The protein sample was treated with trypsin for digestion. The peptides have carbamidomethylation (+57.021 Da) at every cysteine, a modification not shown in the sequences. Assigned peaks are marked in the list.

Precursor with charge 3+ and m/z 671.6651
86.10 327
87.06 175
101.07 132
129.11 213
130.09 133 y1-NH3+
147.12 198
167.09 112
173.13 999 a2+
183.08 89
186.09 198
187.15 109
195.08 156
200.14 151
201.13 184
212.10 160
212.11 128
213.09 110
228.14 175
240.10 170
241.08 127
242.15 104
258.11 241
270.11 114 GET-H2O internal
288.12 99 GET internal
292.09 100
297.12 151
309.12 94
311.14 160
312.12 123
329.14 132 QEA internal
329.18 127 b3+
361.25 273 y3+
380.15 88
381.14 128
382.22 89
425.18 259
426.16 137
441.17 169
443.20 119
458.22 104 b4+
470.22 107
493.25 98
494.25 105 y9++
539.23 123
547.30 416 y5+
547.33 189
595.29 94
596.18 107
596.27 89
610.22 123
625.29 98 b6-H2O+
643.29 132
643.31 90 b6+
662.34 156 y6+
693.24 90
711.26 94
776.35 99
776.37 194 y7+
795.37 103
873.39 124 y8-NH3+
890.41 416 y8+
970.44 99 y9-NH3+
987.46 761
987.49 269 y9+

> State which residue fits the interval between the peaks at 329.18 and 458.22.
The observed gap, 129.04, agrees with the residue mass of glutamate (E), 129.04.

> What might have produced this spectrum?
SIQEANIGVNPNNDGETIK
Estimated confidence: confident, 99%